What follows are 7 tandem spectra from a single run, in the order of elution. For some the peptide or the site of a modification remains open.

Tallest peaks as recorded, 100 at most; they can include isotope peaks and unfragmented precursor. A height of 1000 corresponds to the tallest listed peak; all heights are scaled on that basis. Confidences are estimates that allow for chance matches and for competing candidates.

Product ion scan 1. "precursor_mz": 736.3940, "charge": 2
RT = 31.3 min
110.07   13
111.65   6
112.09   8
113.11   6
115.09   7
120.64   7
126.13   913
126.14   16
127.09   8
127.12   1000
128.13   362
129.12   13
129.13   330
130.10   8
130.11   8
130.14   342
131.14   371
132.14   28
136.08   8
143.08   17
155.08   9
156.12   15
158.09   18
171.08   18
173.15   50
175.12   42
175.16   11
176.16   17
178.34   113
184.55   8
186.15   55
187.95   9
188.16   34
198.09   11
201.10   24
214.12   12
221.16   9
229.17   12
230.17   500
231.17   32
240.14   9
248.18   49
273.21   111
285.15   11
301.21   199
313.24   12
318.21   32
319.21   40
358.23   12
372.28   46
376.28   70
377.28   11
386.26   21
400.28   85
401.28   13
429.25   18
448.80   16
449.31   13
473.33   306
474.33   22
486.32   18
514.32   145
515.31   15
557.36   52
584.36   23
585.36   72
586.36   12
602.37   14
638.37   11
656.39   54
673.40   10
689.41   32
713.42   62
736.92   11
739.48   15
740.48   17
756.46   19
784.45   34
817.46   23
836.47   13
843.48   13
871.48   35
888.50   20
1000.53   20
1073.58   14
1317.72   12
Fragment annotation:
127.12: reporter ion
126.13: reporter ion
230.17: cleaved tag
131.14: reporter ion
128.13: reporter ion
130.14: reporter ion
129.13: reporter ion
301.21: b1
514.32: b4
273.21: a1
585.36: b5
713.42: b7
656.39: b6
557.36: a5
175.12: y1
784.45: b8
231.17: cleaved tag isotope
132.14: reporter ion isotope
756.46: a8
158.09: y1-NH3
486.32: a4
586.36: b5 isotope
214.12: internal AAA
285.15: internal AAAA
112.09: Imm-R-NH3
Suggested sequence: (tmt)-AAAAAAGAGPEMVR
Match confidence: uncertain

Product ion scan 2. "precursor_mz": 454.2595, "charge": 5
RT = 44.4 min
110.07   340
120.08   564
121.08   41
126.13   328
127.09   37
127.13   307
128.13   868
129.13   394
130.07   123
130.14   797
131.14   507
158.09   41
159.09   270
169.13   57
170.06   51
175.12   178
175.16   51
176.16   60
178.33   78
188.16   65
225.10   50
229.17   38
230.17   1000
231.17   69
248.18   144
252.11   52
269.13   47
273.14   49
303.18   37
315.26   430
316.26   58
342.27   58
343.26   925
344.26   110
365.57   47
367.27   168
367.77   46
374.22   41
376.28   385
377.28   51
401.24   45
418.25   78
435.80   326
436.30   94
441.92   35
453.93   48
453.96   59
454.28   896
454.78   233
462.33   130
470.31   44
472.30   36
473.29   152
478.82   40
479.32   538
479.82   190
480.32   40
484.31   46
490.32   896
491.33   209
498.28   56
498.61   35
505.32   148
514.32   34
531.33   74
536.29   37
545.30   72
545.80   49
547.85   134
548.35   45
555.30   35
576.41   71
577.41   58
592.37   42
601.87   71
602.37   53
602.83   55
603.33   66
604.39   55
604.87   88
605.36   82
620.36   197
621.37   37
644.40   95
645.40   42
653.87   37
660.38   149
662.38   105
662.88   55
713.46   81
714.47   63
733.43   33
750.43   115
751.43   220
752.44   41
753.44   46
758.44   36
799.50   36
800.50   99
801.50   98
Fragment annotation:
230.17: cleaved tag
343.26: b1
490.32: b2
128.13: reporter ion
130.14: reporter ion
120.08: Imm-F
479.32: y4(2+)
131.14: reporter ion
315.26: a1
129.13: reporter ion
376.28: y1
110.07: Imm-H
126.13: reporter ion
435.80: y3(2+)
127.13: reporter ion
159.09: Imm-W
491.33: b2 isotope
479.82: y4(2+) isotope
367.27: y2(2+)
547.85: y5(2+)
462.33: a2
344.26: b1 isotope
662.38: y7(2+)
644.40: b4
436.30: y3(2+) isotope
604.87: y6(2+)
605.36: y6(2+) isotope
231.17: cleaved tag isotope
316.26: a1 isotope
662.88: y7(2+) isotope
252.11: internal NH
377.28: y1 isotope
225.10: internal HS
269.13: internal PGN
365.57: y5(3+)
367.77: y2(2+) isotope
548.35: y5(2+) isotope
470.31: y4-H2O(2+)
645.40: b4 isotope
121.08: Imm-F isotope
480.32: y4(2+) 2nd isotope
653.87: y7-NH3(2+)
758.44: b5
441.92: y7(3+)
Suggested sequence: (tmt)-IFPGNWDNHSHK(tmt)K(tmt)
Match confidence: secure
Elemental formula: C96[13C]12H162N25[15N]3O25
Bond coverage: 11 of 12
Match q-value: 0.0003

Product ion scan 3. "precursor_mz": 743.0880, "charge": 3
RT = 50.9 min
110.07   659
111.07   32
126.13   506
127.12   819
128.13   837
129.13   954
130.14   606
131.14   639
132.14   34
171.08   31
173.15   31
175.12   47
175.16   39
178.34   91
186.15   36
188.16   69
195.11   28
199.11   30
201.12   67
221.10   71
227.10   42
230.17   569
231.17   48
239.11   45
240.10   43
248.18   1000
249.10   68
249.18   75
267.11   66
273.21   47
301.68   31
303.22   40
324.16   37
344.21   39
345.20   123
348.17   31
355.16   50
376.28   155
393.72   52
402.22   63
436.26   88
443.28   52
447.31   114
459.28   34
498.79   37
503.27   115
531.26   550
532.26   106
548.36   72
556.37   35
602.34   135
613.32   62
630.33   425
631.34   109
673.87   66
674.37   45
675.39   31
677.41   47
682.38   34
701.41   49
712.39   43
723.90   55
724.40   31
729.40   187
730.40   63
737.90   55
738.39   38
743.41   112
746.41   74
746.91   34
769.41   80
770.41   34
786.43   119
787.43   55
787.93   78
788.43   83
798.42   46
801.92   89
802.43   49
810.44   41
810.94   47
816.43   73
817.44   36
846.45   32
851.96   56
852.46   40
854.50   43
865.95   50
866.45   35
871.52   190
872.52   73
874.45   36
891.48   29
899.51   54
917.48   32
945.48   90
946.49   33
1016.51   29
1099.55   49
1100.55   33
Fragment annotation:
129.13: reporter ion
128.13: reporter ion
127.12: reporter ion
131.14: reporter ion
130.14: reporter ion
230.17: cleaved tag
126.13: reporter ion
871.52: a6
376.28: y1
345.20: b1
786.43: b5
447.31: y2
769.41: b5-NH3
872.52: a6 isotope
548.36: y3
613.32: b3-NH3
787.43: b5 isotope
899.51: b6
393.72: b5(2+)
355.16: internal PEQ
231.17: cleaved tag isotope
677.41: y4
712.39: b4-NH3
498.79: b7(2+)
324.16: internal PPE
132.14: reporter ion isotope
770.41: b5-NH3 isotope
917.48: b15-H2O(2+)
Suggested sequence: (tmt)-DREVGIPPEQSLETAK(tmt)
Match confidence: secure
Elemental formula: C91[13C]8H165N23[15N]2O32
Bond coverage: 8 of 15
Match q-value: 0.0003

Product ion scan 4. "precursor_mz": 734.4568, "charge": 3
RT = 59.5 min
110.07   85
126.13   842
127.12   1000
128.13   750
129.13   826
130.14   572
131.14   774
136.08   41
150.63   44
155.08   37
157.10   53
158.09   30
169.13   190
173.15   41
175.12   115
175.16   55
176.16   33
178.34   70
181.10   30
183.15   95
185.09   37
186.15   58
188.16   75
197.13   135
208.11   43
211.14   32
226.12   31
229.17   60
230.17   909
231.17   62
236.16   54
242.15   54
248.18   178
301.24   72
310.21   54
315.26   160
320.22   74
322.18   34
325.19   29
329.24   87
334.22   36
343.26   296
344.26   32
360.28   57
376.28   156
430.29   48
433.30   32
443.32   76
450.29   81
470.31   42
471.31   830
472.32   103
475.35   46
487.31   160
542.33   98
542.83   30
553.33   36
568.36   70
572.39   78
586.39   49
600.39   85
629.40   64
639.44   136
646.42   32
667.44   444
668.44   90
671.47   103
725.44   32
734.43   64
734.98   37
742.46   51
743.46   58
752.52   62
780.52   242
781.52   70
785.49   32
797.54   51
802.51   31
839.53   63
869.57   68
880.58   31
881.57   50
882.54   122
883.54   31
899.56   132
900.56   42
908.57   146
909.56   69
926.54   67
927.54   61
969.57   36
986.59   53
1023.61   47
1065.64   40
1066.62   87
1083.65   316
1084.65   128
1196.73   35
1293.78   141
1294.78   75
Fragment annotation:
127.12: reporter ion
230.17: cleaved tag
126.13: reporter ion
471.31: b2
129.13: reporter ion
131.14: reporter ion
128.13: reporter ion
130.14: reporter ion
667.44: b4
1083.65: y9
343.26: b1
780.52: b5
169.13: internal PV-CO
315.26: a1
908.57: b6
1293.78: y11
639.44: a4
197.13: internal PV
899.56: y7
1084.65: y9 isotope
882.54: y7-NH3
175.12: y1
472.32: b2 isotope
542.33: y9(2+)
183.15: internal PL-CO
668.44: b4 isotope
1066.62: y9-NH3
450.29: y7(2+)
443.32: a2
1294.78: y11 isotope
568.36: b3
781.52: b5 isotope
629.40: y4-NH3
752.52: a5
231.17: cleaved tag isotope
310.21: internal PVL
242.15: internal LQ
986.59: y8
157.10: internal GV
900.56: y7 isotope
1065.64: y9-H2O
185.09: internal PS
155.08: internal PG
969.57: y8-NH3
1196.73: y10
211.14: internal PL
344.26: b1 isotope
785.49: y6-NH3
646.42: y4
802.51: y6
226.12: internal QP
880.58: a6
883.54: y7-NH3 isotope
542.83: y9(2+) isotope
158.09: y1-NH3
325.19: internal QPV
Suggested sequence: (tmt)-LQPVLQPLPSPGVGGK(tmt)R
Match confidence: secure
Elemental formula: C95[13C]8H175N25[15N]2O25
Bond coverage: 13 of 16
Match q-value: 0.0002

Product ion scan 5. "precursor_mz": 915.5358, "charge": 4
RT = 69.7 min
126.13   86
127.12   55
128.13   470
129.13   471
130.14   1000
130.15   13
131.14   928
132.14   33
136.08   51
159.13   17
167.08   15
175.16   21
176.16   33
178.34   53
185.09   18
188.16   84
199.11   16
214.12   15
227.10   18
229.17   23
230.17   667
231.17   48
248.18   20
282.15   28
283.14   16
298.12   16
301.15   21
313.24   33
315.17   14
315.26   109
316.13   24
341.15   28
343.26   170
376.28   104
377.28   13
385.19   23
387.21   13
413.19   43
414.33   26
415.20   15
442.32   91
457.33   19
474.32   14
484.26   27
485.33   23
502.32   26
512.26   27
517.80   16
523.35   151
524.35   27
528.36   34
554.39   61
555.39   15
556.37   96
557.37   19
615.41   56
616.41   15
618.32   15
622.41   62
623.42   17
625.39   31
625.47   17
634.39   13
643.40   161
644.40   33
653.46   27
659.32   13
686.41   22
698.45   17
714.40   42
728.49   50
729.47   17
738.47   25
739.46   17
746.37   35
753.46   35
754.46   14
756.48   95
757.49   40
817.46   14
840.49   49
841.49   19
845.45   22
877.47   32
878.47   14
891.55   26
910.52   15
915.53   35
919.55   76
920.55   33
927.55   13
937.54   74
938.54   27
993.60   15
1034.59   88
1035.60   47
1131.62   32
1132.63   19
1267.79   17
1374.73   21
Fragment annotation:
130.14: reporter ion
131.14: reporter ion
230.17: cleaved tag
129.13: reporter ion
128.13: reporter ion
343.26: b1
643.40: b4
523.35: y2
315.26: a1
376.28: y1
556.37: b3
756.48: b5
442.32: b2
1034.59: y7
126.13: reporter ion
919.55: b6
937.54: y6
622.41: y3
554.39: internal K(tmt)PV
615.41: a4
127.12: reporter ion
136.08: Imm-Y
728.49: a5
840.49: y5
231.17: cleaved tag isotope
1035.60: y7 isotope
413.19: internal PPSM
714.40: internal PDGSK(tmt)
757.49: b5 isotope
753.46: y4
915.53: p(4+)
644.40: b4 isotope
920.55: b6 isotope
132.14: reporter ion isotope
1131.62: b8
625.39: b4-H2O
341.15: internal PEN
282.15: internal PPS
512.26: internal PPSMV
524.35: y2 isotope
653.46: internal PVK(tmt)V
938.54: y6 isotope
891.55: a6
502.32: internal GSK(tmt)
414.33: a2
738.47: b5-H2O
316.13: internal PSM
1374.73: y10
301.15: internal VNS
841.49: y5 isotope
557.37: b3 isotope
457.33: internal VK(tmt)
1132.63: b8 isotope
227.10: internal PE
185.09: internal PS
739.46: b5-NH3
623.42: y3 isotope
517.80: y7(2+)
283.14: internal VNS-H2O
298.12: internal PSM-H2O
199.11: internal PE-CO
616.41: a4 isotope
214.12: internal VN
167.08: internal PS-H2O
415.20: internal PSMV
315.17: internal NSL
754.46: y4 isotope
377.28: y1 isotope
659.32: internal PPSMVF
Suggested sequence: (tmt)-LVNSLYPDGSK(tmt)PVK(tmt)VPENPPSMVFK(tmt)
Match confidence: secure
Elemental formula: C158[13C]16H280N34[15N]4O44S
Bond coverage: 15 of 24
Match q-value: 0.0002

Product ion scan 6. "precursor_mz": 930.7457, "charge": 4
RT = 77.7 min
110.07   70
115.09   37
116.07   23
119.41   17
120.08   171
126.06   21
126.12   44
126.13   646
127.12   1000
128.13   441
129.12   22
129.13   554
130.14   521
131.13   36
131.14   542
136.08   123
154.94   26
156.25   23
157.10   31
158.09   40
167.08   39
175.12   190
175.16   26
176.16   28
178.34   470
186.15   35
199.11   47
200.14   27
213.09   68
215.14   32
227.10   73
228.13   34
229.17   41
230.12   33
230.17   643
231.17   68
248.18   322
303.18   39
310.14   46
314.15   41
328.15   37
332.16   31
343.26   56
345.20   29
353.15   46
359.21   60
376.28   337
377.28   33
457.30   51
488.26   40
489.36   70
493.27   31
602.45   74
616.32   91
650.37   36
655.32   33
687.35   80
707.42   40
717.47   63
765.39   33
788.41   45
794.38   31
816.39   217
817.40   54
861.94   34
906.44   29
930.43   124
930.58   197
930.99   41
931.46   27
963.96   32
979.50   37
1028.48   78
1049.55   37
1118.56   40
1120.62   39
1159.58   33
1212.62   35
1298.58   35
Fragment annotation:
127.12: reporter ion
126.13: reporter ion
230.17: cleaved tag
129.13: reporter ion
131.14: reporter ion
130.14: reporter ion
128.13: reporter ion
376.28: y1
816.39: b5
136.08: Imm-Y
616.32: b3
687.35: b4
1028.48: b7
602.45: y3
489.36: y2
231.17: cleaved tag isotope
717.47: y4
359.21: b1
817.40: b5 isotope
126.12: reporter ion
488.26: b2
707.42: y15(3+)
979.50: b14(2+)
1298.58: b10-NH3
377.28: y1 isotope
Suggested sequence: (tmt)-EEQAEPDGTEVADK(tmt)AAYLQNLNSADLLK(tmt)
Match confidence: probable
Elemental formula: C153[13C]12H266N37[15N]3O56
Bond coverage: 12 of 27
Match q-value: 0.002

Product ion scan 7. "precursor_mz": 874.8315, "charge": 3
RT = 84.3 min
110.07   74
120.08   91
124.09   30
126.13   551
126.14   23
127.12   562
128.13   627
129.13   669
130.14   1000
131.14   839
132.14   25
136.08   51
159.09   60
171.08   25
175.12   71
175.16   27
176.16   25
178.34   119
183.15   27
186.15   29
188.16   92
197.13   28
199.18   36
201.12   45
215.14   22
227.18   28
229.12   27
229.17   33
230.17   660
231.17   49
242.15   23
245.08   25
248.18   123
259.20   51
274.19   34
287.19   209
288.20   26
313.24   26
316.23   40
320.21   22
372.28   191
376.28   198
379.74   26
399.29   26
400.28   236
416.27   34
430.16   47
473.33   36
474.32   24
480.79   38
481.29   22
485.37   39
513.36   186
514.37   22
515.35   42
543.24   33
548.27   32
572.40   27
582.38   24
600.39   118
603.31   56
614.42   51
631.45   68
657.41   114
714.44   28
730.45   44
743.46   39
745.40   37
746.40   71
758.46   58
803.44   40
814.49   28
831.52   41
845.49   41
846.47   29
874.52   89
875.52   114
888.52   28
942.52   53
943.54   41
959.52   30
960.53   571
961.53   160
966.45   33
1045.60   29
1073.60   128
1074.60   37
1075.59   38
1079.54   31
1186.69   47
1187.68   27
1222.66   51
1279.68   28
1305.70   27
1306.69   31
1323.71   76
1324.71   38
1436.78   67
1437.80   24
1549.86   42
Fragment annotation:
130.14: reporter ion
131.14: reporter ion
129.13: reporter ion
230.17: cleaved tag
128.13: reporter ion
960.53: b8
127.12: reporter ion
126.13: reporter ion
400.28: b2
287.19: b1
376.28: y1
372.28: a2
513.36: b3
961.53: b8 isotope
1073.60: b9
600.39: b4
657.41: b5
120.08: Imm-F
1323.71: y9
631.45: y3
1436.78: y10
758.46: b6
603.31: y8-NH3(2+)
942.52: b8-H2O
259.20: a1
1222.66: y8
614.42: y3-NH3
231.17: cleaved tag isotope
1186.69: b10
201.12: internal LS
1549.86: y11
515.35: y2-NH3
943.54: y6-NH3
845.49: b7
831.52: y5
316.23: y3(2+)
743.46: y4-NH3
485.37: a3
1075.59: y7
1324.71: y9 isotope
480.79: y6(2+)
1074.60: b9 isotope
199.18: internal IL-CO
416.27: y5(2+)
1306.69: y9-NH3
227.18: internal IL
814.49: y5-NH3
197.13: internal LT-H2O
1305.70: y9-H2O
572.40: a4
229.12: internal DL
1187.68: b10 isotope
288.20: b1 isotope
245.08: internal DE
132.14: reporter ion isotope
582.38: b4-H2O
481.29: y6(2+) isotope
514.37: y2-H2O
215.14: internal LT
Suggested sequence: (tmt)-GILSGTSDLLLTFDEAEVRK(tmt)
Match confidence: secure
Elemental formula: C111[13C]8H198N26[15N]2O37
Bond coverage: 17 of 19
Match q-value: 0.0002

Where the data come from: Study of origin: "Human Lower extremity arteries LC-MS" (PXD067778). Sample: Homo sapiens. The study screens proteins in lower extremity arteries from patients with type 2 diabetes and from non-diabetic controls to find therapeutic targets for diabetic vascular complications. Three diabetic and three control artery samples, obtained at amputation, were labelled with a 6-plex TMT and measured together in repeated injections. The proteins were cleaved with trypsin. How were the spectra acquired? On TripleTOF 5600, using HCD.